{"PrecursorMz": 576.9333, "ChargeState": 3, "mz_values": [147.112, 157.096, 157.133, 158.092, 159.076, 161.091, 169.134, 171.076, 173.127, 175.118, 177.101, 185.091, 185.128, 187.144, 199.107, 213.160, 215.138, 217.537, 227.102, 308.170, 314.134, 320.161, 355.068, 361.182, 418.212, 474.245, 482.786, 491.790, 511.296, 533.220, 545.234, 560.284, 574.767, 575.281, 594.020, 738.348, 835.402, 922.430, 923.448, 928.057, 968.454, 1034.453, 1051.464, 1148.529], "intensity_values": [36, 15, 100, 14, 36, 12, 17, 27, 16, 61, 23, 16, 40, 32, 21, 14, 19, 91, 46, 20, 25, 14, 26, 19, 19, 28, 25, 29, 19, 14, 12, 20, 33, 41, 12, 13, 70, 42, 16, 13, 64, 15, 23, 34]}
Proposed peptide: TGFSTSPESPYTHW[Trp->Kynurenin]K, probability 0.85
Modifications: oxidation to kynurenine on W14; Elemental formula: C78H109N19O26; Intensity explained: 33%; Protein's organism: Homo sapiens
Annotated peaks: 835.40 (y6) | 922.43 (y7) | 575.28 (y4) | 147.11 (y1) | 159.08 (b2) | 1148.53 (y9) | 574.77 (y9^2+) | 474.25 (y3) | 314.13 (internal-SPE) | 1051.46 (y8) | 418.21 (y6^2+) | 1034.45 (y8-NH3) | 320.16 (y2-NH3) | 738.35 (y5)

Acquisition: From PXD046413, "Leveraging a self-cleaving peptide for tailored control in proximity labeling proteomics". The biological source of the sample is Homo sapiens. The sample: material: cells; extract: streptavidin pull-down of biotinylated proteins. Proteins were subjected to digestion with trypsin. Instrument for these spectra: Q Exactive HF. Processing: isotope clusters collapsed and converted to charge 1; other peaks left as measured.